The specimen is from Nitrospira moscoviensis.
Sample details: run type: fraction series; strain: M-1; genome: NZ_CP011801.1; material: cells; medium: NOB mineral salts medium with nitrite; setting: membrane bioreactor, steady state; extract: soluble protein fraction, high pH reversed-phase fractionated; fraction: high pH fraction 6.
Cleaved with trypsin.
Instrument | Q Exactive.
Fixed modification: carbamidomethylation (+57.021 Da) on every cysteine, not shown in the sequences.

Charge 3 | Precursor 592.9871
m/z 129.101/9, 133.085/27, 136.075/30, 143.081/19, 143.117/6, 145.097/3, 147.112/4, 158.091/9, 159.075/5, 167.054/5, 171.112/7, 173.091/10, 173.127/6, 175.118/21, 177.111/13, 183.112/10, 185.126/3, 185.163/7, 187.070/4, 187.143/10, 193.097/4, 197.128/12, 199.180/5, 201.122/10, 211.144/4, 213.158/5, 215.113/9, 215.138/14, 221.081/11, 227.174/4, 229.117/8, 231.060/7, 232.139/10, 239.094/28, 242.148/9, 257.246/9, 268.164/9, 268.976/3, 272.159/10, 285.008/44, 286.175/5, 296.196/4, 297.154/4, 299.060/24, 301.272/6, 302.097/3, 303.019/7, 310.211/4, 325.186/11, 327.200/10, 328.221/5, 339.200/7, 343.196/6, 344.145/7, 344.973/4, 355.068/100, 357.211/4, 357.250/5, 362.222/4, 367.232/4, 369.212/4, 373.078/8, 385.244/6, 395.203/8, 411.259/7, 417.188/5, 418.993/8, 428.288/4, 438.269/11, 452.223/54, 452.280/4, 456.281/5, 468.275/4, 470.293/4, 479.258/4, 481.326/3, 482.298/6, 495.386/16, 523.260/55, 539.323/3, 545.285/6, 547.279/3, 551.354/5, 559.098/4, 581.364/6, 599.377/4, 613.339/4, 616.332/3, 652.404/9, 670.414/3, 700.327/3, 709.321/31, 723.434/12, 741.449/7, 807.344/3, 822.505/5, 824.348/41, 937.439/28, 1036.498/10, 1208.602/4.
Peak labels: 136.075 -> immonium Y, 143.081 -> b2, 158.091 -> y1-NH3, 175.118 -> y1, 215.113 -> y2-NH3, 232.139 -> y2, 242.148 -> b3, 268.164 -> int LTA-H2O, 272.159 -> int AVT, 286.175 -> int LTA, 302.097 -> int DDA, 310.211 -> int TLL-H2O, 325.186 -> b4-H2O, 328.221 -> int TLL, 343.196 -> b4, 344.145 -> int LDD, 385.244 -> int AVTL, 395.203 -> y3, 428.288 -> a5, 438.269 -> b5-H2O, 452.223 -> y4, 456.281 -> b5, 523.260 -> y5, 551.354 -> b6-H2O, 652.404 -> b7-H2O, 670.414 -> b7, 709.321 -> y7, 723.434 -> b8-H2O, 741.449 -> b8, 822.505 -> b9-H2O, 824.348 -> y8, 937.439 -> y9, 1036.498 -> y10, 1208.602 -> y12
Potential peptides:
1. AAVTLLTAVLDDAAGYGR (0.99)
Chemical formula: C78H129N21O26
Theoretical neutral mass: 1775.9418 Da
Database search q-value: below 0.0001
Protein match: Bifunctional protein GlmU (glmU, A0A0K2GFU2)
Position in protein: 141-158
Protein's organism: Nitrospira moscoviensis
Order not shown by the fragments: D12-A13